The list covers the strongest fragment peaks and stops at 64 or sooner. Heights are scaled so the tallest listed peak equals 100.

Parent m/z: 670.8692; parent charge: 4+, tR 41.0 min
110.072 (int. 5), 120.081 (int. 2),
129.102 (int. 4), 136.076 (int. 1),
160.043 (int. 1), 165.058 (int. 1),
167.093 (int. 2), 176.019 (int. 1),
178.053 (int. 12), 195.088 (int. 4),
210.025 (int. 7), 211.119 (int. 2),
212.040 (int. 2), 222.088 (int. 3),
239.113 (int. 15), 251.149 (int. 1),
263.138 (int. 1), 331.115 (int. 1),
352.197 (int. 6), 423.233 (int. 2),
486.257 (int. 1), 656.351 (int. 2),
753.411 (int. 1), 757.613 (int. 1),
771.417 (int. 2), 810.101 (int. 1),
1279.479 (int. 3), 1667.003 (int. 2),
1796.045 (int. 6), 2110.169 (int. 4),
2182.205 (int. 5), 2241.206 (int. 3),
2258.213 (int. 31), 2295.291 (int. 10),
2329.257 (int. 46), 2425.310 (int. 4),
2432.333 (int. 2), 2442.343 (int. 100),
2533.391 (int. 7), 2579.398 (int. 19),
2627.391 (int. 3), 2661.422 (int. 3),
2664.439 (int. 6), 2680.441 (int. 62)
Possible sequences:
1) THLAPYSDELRQRLAARLEALKE | 0.90
PTMs: none
Elemental formula: C117H194N36O36
Mass error: +0.8 ppm
Backbone bonds with an ion: 7 of 22
From protein: Apolipoprotein A-I (APOA1, P02647)
Location: 185-207
Protein's organism: Homo sapiens
What each peak is:
- 1667.003: y14
- 1796.045: y15
- 2258.213: y19
- 753.411: y19 3+
- 2329.257: y20
- 2442.343: y21
- 2579.398: y22
- 239.113: b2
- 352.197: b3
- 423.233: b4
- 2533.391: b22
- 2241.206: y19-NH3
- 2425.310: y21-NH3
- 211.119: a2
- 2680.441: precursor
- 251.149: internal-HL
- 110.072: imm. H
- 136.076: imm. Y

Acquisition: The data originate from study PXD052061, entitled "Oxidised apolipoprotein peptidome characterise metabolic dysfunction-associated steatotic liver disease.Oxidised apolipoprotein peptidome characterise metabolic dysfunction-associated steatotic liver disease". The biological material was derived from Homo sapiens. Sample details: material: serum. The spectra come from peptides that were not subjected to protease digestion. The mass spectrometer used for acquisition was Q Exactive.